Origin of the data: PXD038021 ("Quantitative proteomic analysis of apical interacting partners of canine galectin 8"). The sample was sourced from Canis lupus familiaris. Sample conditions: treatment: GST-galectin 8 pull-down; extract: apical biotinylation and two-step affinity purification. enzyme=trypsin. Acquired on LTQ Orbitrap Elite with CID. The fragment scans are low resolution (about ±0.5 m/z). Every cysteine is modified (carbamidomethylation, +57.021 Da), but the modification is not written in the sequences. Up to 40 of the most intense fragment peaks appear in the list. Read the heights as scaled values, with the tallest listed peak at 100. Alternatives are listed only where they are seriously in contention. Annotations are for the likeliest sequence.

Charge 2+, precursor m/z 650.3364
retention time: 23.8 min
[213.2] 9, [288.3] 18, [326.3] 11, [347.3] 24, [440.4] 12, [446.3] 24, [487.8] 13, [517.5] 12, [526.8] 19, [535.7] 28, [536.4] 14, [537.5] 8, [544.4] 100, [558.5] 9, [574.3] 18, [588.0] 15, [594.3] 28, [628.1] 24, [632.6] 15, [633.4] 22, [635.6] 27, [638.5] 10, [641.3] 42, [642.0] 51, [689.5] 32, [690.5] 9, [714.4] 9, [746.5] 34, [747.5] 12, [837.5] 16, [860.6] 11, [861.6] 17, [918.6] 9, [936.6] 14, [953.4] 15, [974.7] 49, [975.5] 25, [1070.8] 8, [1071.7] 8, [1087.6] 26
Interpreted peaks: {"y3": 347.3, "y4": 446.3, "y5": 517.5, "y6": 574.3, "y7": 689.5, "y8": 746.5, "y9": 860.6, "y10": 974.7, "y10^2": 487.8, "y11": 1087.6, "y11^2": 544.4, "b2": 213.2, "b3": 326.3, "b4": 440.4, "b5-H2O": 536.4, "b9-NH3": 837.5, "b10-NH3": 936.6, "parent-H2O^2": 641.3, "y7 isotope": 690.5, "y8 isotope": 747.5, "y10 isotope": 975.5}
ID: LVINNGN(deam)GAVGDR, probability 98%
Chemical formula: C53H90N18O20
Error: +0.3 ppm
Matched intensity: 60%
Bond coverage: 9 of 12
Species: Canis lupus
Observed mass: 1298.658 Da